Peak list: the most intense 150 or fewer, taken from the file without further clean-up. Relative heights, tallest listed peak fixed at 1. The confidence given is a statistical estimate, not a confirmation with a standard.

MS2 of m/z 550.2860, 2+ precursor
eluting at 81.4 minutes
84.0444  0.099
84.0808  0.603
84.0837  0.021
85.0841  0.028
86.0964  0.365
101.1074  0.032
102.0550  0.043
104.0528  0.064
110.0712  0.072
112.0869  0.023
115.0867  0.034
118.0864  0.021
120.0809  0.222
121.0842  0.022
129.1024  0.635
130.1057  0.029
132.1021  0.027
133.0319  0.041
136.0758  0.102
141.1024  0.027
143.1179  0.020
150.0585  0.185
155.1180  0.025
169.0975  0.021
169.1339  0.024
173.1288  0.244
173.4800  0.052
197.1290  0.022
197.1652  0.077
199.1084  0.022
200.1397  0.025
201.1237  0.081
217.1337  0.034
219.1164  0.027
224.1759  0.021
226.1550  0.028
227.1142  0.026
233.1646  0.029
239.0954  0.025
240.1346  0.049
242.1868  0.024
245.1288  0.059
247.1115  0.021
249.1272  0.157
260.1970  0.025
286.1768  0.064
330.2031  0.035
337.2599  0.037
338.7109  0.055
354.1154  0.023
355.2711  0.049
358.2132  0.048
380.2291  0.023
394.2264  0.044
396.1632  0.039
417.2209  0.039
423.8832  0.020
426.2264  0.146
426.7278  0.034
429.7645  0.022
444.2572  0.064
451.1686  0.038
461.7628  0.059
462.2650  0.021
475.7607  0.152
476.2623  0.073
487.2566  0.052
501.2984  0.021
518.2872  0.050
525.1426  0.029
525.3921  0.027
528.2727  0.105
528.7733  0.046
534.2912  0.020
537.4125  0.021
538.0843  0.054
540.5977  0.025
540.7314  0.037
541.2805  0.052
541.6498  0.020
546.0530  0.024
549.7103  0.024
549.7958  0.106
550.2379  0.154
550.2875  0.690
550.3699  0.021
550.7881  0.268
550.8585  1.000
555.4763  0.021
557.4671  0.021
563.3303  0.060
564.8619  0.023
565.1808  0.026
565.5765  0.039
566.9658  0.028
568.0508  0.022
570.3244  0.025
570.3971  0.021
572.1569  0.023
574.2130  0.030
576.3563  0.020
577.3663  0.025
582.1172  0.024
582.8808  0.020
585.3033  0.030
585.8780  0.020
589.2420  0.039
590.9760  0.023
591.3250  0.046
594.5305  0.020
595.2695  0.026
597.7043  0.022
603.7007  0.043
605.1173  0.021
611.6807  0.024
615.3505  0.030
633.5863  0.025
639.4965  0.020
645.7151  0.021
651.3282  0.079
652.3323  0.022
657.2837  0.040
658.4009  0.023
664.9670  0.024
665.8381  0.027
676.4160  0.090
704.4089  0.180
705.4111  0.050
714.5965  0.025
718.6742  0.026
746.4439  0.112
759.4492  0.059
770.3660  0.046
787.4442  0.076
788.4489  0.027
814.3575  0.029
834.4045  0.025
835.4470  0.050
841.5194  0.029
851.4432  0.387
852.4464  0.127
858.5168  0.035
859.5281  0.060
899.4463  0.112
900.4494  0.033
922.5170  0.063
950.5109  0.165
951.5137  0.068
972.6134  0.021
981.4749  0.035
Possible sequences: {"SLSRFLM(ox)VM": 0.99}
Mods: oxidation on M7; Monoisotopic mass: 1098.5566 Da; Intensity explained: 42%; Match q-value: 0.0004; Protein: Homocysteine-responsive endoplasmic reticulum-resident ubiquitin-like domain member 1 protein (HERPUD1, Q15011); Residues: 286-294; Taxon: Homo sapiens; Precursor neutral mass: 1098.557 Da; Residues the ladder does not order: S1-L2, S3-R4
Fragment matches: 86.0964 L/I immonium, 104.0528 M immonium, 112.0869 R-NH3 immonium, 120.0809 F immonium, 121.0842 F immonium M+1, 150.0585 y(1), 173.1288 a(2), 201.1237 b(2), 249.1272 y(2), 396.1632 y(3), 417.2209 b(7)-H2O 2+, 426.2264 b(7) 2+, 426.7278 b(7) 2+ M+1, 444.2572 b(4), 475.7607 b(8) 2+, 476.2623 b(8) 2+ M+1, 518.2872 p-CH4SO 2+, 541.2805 p-H2O 2+, 550.2875 p 2+, 550.7881 p 2+ M+1, 563.3303 a(5), 591.3250 b(5), 676.4160 a(6), 704.4089 b(6), 705.4111 b(6) M+1, 787.4442 b(7)-CH4SO, 788.4489 b(7)-CH4SO M+1, 835.4470 y(7)-CH4SO, 851.4432 b(7), 852.4464 b(7) M+1, 899.4463 y(7), 900.4494 y(7) M+1, 922.5170 a(8), 950.5109 b(8), 951.5137 b(8) M+1
Looks chimeric with: KLIPFLEKL/2 at m/z 550.86, with 132.1021 y(1), 242.1868 b(2), 260.1970 y(2), 355.2711 b(3), 746.4439 y(6), 841.5194 b(7), 859.5281 y(7), 972.6134 y(8)

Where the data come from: Source organism: Homo sapiens. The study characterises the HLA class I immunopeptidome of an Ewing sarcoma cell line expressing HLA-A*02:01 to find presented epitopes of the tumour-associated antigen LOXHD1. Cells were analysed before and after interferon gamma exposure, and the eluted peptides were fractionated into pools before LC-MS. Experimental condition: run type: fraction series; strain: SK-N-MC expressing HLA-A*02:01; material: cells; health: Ewing sarcoma; treatment: interferon gamma; dose: 100 IU/mL; time: 24 h; extract: HLA class I peptides (bb7.2 immunoprecipitation); fraction: 8. Peptides analyzed as is, no protease digest. Peptides were fragmented with HCD and the spectra were recorded on Orbitrap Fusion.